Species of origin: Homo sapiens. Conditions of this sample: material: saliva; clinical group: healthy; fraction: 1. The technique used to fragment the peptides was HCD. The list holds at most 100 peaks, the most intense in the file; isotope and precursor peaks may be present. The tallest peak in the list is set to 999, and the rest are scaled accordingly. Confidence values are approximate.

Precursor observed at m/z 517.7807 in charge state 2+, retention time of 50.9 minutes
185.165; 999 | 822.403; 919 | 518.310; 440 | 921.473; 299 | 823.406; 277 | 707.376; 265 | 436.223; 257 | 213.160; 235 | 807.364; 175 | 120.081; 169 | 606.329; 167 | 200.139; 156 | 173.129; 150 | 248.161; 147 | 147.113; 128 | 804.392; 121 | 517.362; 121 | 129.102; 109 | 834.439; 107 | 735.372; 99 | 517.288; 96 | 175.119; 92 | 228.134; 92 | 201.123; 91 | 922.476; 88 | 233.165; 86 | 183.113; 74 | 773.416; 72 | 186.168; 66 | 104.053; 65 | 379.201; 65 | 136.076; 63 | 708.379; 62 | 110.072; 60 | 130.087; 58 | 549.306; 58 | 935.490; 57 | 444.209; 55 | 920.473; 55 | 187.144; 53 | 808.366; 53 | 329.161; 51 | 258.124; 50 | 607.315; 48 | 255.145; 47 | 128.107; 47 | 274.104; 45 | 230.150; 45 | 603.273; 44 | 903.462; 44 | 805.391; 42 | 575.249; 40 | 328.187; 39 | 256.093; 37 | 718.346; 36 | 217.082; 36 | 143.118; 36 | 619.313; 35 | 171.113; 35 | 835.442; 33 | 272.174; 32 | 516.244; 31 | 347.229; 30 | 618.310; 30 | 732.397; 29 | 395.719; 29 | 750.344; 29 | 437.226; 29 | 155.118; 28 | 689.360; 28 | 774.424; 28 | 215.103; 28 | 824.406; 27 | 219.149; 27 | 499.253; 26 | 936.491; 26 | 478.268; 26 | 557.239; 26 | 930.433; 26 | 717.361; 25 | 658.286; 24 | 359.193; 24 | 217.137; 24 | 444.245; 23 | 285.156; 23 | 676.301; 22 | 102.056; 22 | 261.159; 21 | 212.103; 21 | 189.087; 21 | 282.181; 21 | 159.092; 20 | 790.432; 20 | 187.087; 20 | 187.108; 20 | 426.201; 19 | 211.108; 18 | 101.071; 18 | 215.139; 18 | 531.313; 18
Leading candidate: LVDTGIGMTK
How sure: 0.50
Also possible: IVDTGIGMTK, probability 0.50
The I/L forms fit the peaks equally well.
Measured neutral mass: 1033.547 Da
Assignments (first sequence):
- 185.165: a(2)
- 822.403: y(8)
- 921.473: y(9)
- 823.406: y(8) isotope
- 707.376: y(7)
- 436.223: y(4)
- 213.160: b(2)
- 606.329: y(6)
- 248.161: y(2)
- 147.113: y(1)
- 804.392: y(8)-H2O
- 129.102: y(1)-H2O
- 228.134: internal-GIG
- 922.476: y(9) isotope
- 186.168: a(2) isotope
- 104.053: imm. M
- 379.201: y(3)
- 708.379: y(7) isotope
- 130.087: y(1)-NH3
- 549.306: y(5)
- 274.104: internal-DTG
- 230.150: y(2)-H2O
- 903.462: y(9)-H2O
- 805.391: y(8)-H2O isotope
- 328.187: b(3)
- 256.093: internal-DTG-H2O
- 217.082: internal-DT
- 143.118: internal-GI-CO
- 171.113: internal-GI
- 437.226: y(4) isotope
- 689.360: y(7)-H2O
- 215.103: internal-VD
- 824.406: y(8) 2nd isotope
- 189.087: internal-DT-CO
- 187.108: internal-VD-CO